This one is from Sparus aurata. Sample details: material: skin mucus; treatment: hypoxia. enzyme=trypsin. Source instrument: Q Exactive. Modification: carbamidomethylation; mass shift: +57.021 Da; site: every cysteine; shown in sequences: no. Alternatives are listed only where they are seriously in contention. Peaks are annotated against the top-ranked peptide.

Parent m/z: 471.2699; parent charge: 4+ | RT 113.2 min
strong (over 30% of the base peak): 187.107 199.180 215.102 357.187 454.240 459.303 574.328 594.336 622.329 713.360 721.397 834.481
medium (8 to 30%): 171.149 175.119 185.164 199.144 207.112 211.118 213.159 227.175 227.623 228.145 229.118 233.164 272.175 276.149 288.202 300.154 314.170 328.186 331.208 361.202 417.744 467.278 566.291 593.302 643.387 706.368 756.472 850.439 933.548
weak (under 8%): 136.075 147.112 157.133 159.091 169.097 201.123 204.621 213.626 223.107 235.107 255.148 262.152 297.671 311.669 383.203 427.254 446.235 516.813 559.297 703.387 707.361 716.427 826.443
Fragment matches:
mz,ion
622.329,b6
721.397,y6
454.240,b4
834.481,y7
459.303,y4
574.328,y5
215.102,internal DV
187.107,internal DV-CO
594.336,a6
357.187,b3
185.164,internal VI-CO
314.170,internal DVV
933.548,y8
850.439,b8
467.278,y8^2
227.623,b4^2
229.118,internal LD
328.186,internal LDV
417.744,y7^2
211.118,b2-NH3
171.149,internal VV-CO
199.144,internal VV
213.159,internal VI
361.202,y6^2
300.154,internal ALD
228.145,b2
276.149,b5^2
201.123,internal LD-CO
427.254,internal LDVV
169.097,internal PA
147.112,y1
383.203,internal REP
516.813,y9^2
703.387,y6-H2O
311.669,b6^2
Shortlist: {"AREPPALDVVIFDGVRK": "99%"}
Mods: none
Source protein: Desmoplakin b (LOC115591463, A0A671W225)
Protein positions: 1437-1453
Taxon: Sparus aurata
Neutral mass: 1881.050 Da